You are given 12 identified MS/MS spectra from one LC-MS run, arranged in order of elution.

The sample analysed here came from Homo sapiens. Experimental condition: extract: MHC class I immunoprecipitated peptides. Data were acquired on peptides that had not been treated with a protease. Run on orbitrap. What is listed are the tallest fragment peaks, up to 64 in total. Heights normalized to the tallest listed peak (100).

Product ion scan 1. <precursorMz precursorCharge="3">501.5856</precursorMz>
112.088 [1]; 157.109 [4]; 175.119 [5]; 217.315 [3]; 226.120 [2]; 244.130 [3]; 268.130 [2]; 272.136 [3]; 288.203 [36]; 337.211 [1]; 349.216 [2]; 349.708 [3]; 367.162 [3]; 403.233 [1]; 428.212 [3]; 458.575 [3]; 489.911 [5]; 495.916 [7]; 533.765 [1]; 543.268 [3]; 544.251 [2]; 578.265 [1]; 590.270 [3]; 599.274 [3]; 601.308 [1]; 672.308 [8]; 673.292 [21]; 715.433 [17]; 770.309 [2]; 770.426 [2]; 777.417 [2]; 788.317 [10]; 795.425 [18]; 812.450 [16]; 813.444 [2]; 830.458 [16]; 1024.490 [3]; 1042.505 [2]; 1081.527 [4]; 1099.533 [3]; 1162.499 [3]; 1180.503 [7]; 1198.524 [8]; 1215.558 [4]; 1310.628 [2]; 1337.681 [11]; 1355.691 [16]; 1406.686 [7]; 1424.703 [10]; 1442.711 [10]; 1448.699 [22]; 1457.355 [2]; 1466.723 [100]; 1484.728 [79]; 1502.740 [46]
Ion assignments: 175.119 = y1 +R; 288.203 = y2 +I; 403.233 = y3 +D; 715.433 = y5 +RR; 830.458 = y6 +D; 458.575 = y12^3+; 673.292 = b7; 788.317 = b8 +D; 1215.558 = b11 +RRD; 157.109 = y1-18; 349.216 = y5-18^2+; 349.708 = y5-17^2+; 812.450 = y6-18; 1042.505 = y9-17; 1099.533 = y10-17; 1355.691 = y12-18; 770.309 = b8-18; 1198.524 = b11-17; 599.274 = b11-18^2+; 1310.628 = b12-18; 495.916 = prec-17^3+; 1502.740 = prec; 543.268 = internal DDRR; 112.088 = Imm-R-17
Interpretation: ETRGGGDDRRDIR (90%)
Monoisotopic mass: 1501.7346 Da
From protein: Ras GTPase-activating protein-binding protein 2 (G3BP2, Q9UN86)
Residues the ladder does not order: T2-D7

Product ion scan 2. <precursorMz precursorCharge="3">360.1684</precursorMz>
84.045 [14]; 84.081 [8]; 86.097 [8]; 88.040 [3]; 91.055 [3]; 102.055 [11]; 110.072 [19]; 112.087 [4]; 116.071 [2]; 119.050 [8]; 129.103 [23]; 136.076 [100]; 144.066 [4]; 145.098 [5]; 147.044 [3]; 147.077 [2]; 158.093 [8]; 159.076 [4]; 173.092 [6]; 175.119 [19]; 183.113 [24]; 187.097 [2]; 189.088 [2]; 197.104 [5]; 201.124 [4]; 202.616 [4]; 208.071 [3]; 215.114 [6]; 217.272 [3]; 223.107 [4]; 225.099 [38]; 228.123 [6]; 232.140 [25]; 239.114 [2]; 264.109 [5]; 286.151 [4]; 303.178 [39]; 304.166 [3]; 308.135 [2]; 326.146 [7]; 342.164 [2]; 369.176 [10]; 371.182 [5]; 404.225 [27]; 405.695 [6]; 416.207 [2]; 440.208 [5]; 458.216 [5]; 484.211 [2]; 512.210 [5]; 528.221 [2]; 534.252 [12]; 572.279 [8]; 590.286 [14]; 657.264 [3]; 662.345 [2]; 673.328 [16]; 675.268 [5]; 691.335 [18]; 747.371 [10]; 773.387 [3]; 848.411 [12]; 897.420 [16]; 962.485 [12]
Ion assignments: 175.119 = y1 +R; 232.140 = y2 +G; 303.178 = y3 +A; 404.225 = y4 +T; 202.616 = y4^2+; 590.286 = y6 +GE; 691.335 = y7 +T; 458.216 = y9^2+ +SH; 675.268 = b6; 158.093 = y1-17; 215.114 = y2-17; 286.151 = y3-17; 572.279 = y6-18; 673.328 = y7-18; 405.695 = y8-18^2+; 897.420 = y9-18; 528.221 = b5-18; 657.264 = b6-18; 223.107 = a2; 145.098 = internal TA-28; 159.076 = internal TG; 173.092 = internal TA; 197.104 = internal SH-28; 225.099 = internal SH; 239.114 = internal HT; 308.135 = internal SHT-18; 326.146 = internal SHT; 84.045 = Imm-E-18; 102.055 = Imm-E; 110.072 = Imm-H; 112.087 = Imm-R-17; 136.076 = Imm-Y
Interpretation: YSHTGETAGR (99%)
Monoisotopic mass: 1077.4839 Da
From protein: Transforming growth factor beta receptor type 3 (TGFBR3, Q03167)
Residues the ladder does not order: S2-H3, G5-E6

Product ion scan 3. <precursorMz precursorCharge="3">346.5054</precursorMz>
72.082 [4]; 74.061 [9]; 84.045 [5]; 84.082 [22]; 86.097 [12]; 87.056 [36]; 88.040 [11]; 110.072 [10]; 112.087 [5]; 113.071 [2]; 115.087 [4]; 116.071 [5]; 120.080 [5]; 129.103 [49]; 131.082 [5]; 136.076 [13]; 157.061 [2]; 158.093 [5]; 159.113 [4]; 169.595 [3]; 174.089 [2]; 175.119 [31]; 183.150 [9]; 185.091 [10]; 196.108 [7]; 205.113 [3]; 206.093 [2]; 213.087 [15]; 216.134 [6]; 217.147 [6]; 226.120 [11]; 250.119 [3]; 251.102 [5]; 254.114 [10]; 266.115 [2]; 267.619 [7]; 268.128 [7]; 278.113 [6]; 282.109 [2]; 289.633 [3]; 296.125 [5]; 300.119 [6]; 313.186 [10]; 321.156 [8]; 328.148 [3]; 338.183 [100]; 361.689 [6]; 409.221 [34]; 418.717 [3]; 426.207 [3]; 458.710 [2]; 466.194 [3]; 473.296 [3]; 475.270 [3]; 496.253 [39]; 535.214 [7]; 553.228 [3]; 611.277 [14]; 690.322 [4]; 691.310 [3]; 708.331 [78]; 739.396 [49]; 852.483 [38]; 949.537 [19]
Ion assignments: 175.119 = y1 +R; 338.183 = y2 +Y; 169.595 = y2^2+; 409.221 = y3 +A; 205.113 = y3^2+; 496.253 = y4 +S; 611.277 = y5 +D; 708.331 = y6 +P; 418.717 = y7^2+ +K; 158.093 = y1-17; 321.156 = y2-17; 690.322 = y6-18; 691.310 = y6-17; 87.056 = a1; 174.089 = a2; 185.091 = internal PD-28; 213.087 = internal PD; 216.134 = internal SK; 282.109 = internal PDS-18; 300.119 = internal PDS; 313.186 = internal SKP; 84.082 = Imm-K-17; 88.040 = Imm-D; 112.087 = Imm-R-17; 136.076 = Imm-Y
Interpretation: NSKPDSAYR (99%)
Monoisotopic mass: 1036.4938 Da
From protein: Fatty acid CoA ligase Acsl3 (ACSL3, O95573)
Residues the ladder does not order: N1-S2

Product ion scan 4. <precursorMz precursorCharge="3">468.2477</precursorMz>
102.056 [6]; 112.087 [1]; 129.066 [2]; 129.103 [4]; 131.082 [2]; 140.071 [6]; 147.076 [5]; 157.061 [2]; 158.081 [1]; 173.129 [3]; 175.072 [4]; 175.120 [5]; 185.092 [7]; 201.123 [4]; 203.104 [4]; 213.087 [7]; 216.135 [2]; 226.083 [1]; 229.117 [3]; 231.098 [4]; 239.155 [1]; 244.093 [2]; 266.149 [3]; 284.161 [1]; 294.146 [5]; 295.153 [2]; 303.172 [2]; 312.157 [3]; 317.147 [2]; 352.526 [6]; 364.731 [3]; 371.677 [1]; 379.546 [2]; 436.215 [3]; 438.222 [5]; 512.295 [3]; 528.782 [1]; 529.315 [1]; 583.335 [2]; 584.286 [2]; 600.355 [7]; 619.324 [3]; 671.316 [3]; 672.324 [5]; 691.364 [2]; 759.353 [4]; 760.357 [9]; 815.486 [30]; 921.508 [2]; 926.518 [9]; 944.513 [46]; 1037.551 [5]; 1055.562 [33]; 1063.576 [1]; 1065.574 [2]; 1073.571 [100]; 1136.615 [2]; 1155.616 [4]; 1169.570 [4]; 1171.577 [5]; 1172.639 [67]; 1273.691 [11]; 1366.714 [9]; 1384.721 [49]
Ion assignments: 175.120 = y1 +R; 529.315 = y4 +PRT; 600.355 = y5 +A; 364.731 = y6^2+ +K; 815.486 = y7 +S; 944.513 = y8 +E; 1073.571 = y9 +E; 1172.639 = y10 +V; 1273.691 = y11 +T; 231.098 = b2 +ET; 512.295 = y4-17; 583.335 = y5-17; 926.518 = y8-18; 1055.562 = y9-18; 528.782 = y9-17^2+; 1155.616 = y10-17; 213.087 = b2-18; 312.157 = b3-18; 102.056 = a1; 203.104 = a2; 173.129 = internal TV-28; 201.123 = internal TV; 216.135 = internal SK; 229.117 = internal VE; 112.087 = Imm-R-17
Interpretation: ETVEESKAPRTR (99%)
Monoisotopic mass: 1401.7212 Da
From protein: Exportin-5 (XPO5, Q9HAV4)
Residues the ladder does not order: P9-T11

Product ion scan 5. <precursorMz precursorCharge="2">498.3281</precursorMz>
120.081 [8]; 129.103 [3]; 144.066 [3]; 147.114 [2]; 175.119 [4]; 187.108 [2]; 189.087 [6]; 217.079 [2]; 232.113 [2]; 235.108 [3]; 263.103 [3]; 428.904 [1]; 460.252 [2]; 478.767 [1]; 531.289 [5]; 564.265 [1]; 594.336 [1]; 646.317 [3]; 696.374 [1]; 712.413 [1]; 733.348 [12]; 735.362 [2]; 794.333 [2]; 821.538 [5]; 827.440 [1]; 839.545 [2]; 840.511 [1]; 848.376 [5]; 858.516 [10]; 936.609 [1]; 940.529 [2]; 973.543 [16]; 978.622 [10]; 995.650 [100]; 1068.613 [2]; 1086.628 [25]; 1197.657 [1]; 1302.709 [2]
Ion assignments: 175.119 = y1 +R; 839.545 = y8; 821.538 = b8; 995.650 = prec
Interpretation: RAAIPIAKR (90%)
Monoisotopic mass: 994.6400 Da
From protein: Kelch-like protein 24 (KLHL24, Q6TFL4)
Residues the ladder does not order: A2-K8

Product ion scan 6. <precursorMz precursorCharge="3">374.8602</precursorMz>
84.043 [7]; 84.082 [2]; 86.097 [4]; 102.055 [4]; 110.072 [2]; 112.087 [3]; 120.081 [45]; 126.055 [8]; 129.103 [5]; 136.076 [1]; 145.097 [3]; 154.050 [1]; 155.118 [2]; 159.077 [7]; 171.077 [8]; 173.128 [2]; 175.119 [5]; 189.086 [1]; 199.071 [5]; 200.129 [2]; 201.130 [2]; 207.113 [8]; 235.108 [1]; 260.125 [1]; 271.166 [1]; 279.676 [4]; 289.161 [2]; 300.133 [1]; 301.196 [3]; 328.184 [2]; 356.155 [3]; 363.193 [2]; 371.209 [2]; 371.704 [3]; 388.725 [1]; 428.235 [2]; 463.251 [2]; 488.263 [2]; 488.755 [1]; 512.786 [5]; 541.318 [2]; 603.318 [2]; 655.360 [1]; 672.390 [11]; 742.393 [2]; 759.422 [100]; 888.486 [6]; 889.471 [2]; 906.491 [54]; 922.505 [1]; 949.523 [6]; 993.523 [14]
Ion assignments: 175.119 = y1 +R; 289.161 = y2 +N; 279.676 = y4^2+ +LR; 672.390 = y5 +N; 759.422 = y6 +S; 906.491 = y7 +F; 993.523 = y8 +S; 428.235 = y3-17; 541.318 = y4-17; 271.166 = y4-17^2+; 655.360 = y5-17; 328.184 = y5-17^2+; 742.393 = y6-17; 371.209 = y6-18^2+; 371.704 = y6-17^2+; 888.486 = y7-18; 889.471 = y7-17; 488.263 = y8-18^2+; 488.755 = y8-17^2+; 199.071 = b2-18; 102.055 = a1; 189.086 = a2; 207.113 = internal SF-28; 235.108 = internal SF; 84.043 = Imm-E-18; 86.097 = Imm-L/I; 112.087 = Imm-R-17; 120.081 = Imm-F
Interpretation: ESFSNLRNR (99%)
Monoisotopic mass: 1121.5578 Da
From protein: Eukaryotic translation initiation factor 5B (EIF5B, O60841)
Residues the ladder does not order: L6-R7

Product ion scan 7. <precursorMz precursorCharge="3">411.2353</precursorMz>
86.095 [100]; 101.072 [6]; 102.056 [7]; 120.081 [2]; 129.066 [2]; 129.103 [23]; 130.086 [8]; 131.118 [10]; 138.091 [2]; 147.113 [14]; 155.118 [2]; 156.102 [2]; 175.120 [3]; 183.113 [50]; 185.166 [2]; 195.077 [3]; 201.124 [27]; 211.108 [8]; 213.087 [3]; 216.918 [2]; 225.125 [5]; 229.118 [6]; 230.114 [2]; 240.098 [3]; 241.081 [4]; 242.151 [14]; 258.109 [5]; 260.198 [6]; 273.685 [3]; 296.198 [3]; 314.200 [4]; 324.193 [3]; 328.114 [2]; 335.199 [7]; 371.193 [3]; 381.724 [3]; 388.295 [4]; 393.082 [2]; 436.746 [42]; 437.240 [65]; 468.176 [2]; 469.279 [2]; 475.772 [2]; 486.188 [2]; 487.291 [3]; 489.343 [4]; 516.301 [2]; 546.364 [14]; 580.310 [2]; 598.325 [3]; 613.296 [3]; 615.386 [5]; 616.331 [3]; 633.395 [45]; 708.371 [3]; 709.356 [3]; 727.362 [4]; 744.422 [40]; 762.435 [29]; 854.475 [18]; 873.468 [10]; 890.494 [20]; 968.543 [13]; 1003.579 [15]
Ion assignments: 147.113 = y1 +K; 260.198 = y2 +L; 388.295 = y3 +K; 489.343 = y4 +T; 546.364 = y5 +G; 273.685 = y5^2+; 633.395 = y6 +S; 762.435 = y7 +E; 381.724 = y7^2+; 890.494 = y8 +Q; 1003.579 = y9 +I; 335.199 = y9^3+; 229.118 = b2 +EV; 129.103 = y1-18; 130.086 = y1-17; 615.386 = y6-18; 744.422 = y7-18; 873.468 = y8-17; 436.746 = y8-18^2+; 437.240 = y8-17^2+; 211.108 = b2-18; 324.193 = b3-18; 102.056 = a1; 201.124 = a2; 230.114 = internal QE-28; 240.098 = internal QE-18; 242.151 = internal IQ; 258.109 = internal QE; 371.193 = internal IQE; 86.095 = Imm-L/I; 101.072 = Imm-Q
Interpretation: EVIQESGTKLK (99%)
Monoisotopic mass: 1230.6820 Da
From protein: Ubiquitin carboxyl-terminal hydrolase 13 (USP13, Q92995)
Residues the ladder does not order: E1-V2

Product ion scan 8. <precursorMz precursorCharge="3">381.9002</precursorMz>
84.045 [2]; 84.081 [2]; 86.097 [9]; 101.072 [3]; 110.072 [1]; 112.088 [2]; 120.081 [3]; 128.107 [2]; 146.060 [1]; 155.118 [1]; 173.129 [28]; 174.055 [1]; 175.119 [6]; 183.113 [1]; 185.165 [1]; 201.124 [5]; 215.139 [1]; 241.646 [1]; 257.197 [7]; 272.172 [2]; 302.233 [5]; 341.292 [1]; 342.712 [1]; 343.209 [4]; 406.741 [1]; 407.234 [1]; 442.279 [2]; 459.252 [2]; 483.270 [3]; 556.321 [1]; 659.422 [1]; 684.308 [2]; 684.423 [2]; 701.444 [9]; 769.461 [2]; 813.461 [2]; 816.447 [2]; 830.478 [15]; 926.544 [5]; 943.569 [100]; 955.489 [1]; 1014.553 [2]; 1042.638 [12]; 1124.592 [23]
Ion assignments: 175.119 = y1 +R; 701.444 = y5; 830.478 = y6 +E; 943.569 = y7 +I; 1042.638 = y8 +V; 201.124 = b2 +TV; 684.423 = b6; 342.712 = b6^2+; 556.321 = y4-17; 813.461 = y6-17; 406.741 = y6-18^2+; 407.234 = y6-17^2+; 926.544 = y7-17; 183.113 = b2-18; 173.129 = a2; 84.045 = Imm-E-18; 84.081 = Imm-K-17; 86.097 = Imm-L/I; 112.088 = Imm-R-17
Interpretation: TVIEKLRER (99%)
Monoisotopic mass: 1142.6772 Da
From protein: Zinc finger protein 507 (ZNF507, Q8TCN5)
Residues the ladder does not order: K5-L6, R7-E8

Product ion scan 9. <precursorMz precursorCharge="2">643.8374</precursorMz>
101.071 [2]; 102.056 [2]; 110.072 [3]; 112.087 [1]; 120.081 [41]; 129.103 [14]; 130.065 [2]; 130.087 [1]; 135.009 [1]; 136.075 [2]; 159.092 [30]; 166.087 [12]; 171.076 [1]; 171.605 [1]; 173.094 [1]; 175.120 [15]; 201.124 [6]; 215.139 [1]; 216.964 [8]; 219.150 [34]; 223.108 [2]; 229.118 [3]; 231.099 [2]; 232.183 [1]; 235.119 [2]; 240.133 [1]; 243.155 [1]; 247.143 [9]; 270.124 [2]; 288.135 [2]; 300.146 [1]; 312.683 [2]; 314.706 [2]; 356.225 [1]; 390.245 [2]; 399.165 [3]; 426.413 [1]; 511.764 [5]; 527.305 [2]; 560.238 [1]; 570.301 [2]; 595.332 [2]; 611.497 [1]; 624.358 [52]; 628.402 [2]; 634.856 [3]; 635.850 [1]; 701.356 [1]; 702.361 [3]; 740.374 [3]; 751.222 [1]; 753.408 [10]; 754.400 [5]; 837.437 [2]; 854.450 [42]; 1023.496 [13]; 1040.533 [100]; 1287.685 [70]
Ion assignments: 175.120 = y1 +R; 390.245 = y3 +SK; 527.305 = y4 +H; 624.358 = y5 +P; 312.683 = y5^2+; 753.408 = y6 +E; 854.450 = y7 +T; 1040.533 = y8 +W; 570.301 = y9^2+ +V; 247.143 = b2 +FV; 1023.496 = y8-17; 511.764 = y8-18^2+; 219.150 = a2; 231.099 = internal TE; 235.119 = internal PH; 270.124 = internal WT-18; 288.135 = internal WT; 102.056 = Imm-E; 110.072 = Imm-H; 112.087 = Imm-R-17; 120.081 = Imm-F; 159.092 = Imm-W
Interpretation: FVWTEPHSKR (99%)
Monoisotopic mass: 1285.6568 Da
From protein: 60S ribosomal export protein NMD3 (NMD3, Q96D46)
Residues the ladder does not order: S8-K9

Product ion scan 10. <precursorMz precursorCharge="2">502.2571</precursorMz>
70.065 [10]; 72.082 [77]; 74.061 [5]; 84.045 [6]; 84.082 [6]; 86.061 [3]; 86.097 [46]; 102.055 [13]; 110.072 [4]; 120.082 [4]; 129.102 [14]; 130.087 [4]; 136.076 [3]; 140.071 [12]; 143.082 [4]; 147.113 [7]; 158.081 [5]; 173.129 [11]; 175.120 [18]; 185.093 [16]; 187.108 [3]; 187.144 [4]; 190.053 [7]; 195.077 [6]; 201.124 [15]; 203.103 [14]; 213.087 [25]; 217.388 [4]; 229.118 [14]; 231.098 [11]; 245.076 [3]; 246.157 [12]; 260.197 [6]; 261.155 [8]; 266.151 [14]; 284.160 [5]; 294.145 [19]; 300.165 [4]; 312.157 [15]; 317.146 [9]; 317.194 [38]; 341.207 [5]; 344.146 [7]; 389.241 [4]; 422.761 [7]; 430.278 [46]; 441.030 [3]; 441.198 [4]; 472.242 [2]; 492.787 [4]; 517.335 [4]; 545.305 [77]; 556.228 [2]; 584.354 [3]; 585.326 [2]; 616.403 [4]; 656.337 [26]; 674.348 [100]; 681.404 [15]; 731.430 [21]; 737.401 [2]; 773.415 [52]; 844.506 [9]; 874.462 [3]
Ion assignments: 175.120 = y1 +R; 246.157 = y2 +A; 317.194 = y3 +A; 430.278 = y4 +I; 545.305 = y5 +D; 674.348 = y6 +E; 773.415 = y7 +V; 874.462 = y8 +T; 231.098 = b2 +ET; 300.165 = y3-17; 656.337 = y6-18; 213.087 = b2-18; 312.157 = b3-18; 441.198 = b4-18; 556.228 = b5-18; 102.055 = a1; 203.103 = a2; 143.082 = internal AA; 173.129 = internal TV-28; 201.124 = internal TV; 229.118 = internal VE; 245.076 = internal ED; 344.146 = internal VED; 72.082 = Imm-V; 74.061 = Imm-T; 84.045 = Imm-E-18; 86.097 = Imm-L/I
Interpretation: ETVEDIAAR (99%)
Monoisotopic mass: 1002.4982 Da
Residues the ladder does not order: none

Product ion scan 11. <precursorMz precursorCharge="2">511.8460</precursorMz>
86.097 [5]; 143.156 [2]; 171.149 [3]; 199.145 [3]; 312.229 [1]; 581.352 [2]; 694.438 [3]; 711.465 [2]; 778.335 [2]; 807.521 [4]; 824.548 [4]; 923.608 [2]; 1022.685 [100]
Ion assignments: 711.465 = y6; 824.548 = y7 +I; 923.608 = y8 +V; 199.145 = b2 +VV; 312.229 = b3 +I; 581.352 = y5-17; 694.438 = y6-17; 807.521 = y7-17; 171.149 = a2; 1022.685 = prec; 86.097 = Imm-L/I
Interpretation: VVIIVRAPR (90%)
Monoisotopic mass: 1021.6760 Da
From protein: Amino acid transporter heavy chain SLC3A2 (SLC3A2, P08195)
Residues the ladder does not order: I4-R9

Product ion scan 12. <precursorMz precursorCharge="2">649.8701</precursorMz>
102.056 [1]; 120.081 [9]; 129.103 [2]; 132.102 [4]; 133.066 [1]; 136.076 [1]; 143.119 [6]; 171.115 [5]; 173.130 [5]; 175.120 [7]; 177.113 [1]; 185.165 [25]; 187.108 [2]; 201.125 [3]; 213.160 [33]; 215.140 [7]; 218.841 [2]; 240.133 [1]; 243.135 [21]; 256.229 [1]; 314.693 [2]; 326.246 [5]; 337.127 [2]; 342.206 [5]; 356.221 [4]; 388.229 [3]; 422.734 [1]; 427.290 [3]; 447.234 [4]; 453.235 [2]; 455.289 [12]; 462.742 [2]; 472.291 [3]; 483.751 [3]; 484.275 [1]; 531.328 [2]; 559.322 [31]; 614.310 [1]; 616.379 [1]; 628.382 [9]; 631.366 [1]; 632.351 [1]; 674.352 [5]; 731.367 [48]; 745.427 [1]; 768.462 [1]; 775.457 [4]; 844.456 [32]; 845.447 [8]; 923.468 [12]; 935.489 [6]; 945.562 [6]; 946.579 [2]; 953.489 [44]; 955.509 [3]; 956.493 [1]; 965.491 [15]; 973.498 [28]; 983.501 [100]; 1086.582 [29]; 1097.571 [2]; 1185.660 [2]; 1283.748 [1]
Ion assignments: 175.120 = y1 +R; 472.291 = y4 +PTV; 559.322 = y5 +S; 674.352 = y6 +D; 731.367 = y7 +G; 844.456 = y8 +I; 422.734 = y8^2+; 973.498 = y9 +E; 1086.582 = y10 +I; 1185.660 = y11 +V; 213.160 = b2 +IV; 326.246 = b3 +I; 455.289 = b4 +E; 185.165 = a2; 143.119 = internal IG-28; 171.115 = internal IG; 173.130 = internal TV-28; 201.125 = internal TV; 215.140 = internal IE-28; 243.135 = internal IE; 342.206 = internal VIE; 356.221 = internal IEI; 102.056 = Imm-E
Interpretation: IVIEIGDSPTVR (99%)
Monoisotopic mass: 1297.7242 Da
From protein: Fibrocystin (PKHD1, P08F94)
Residues the ladder does not order: P9-V11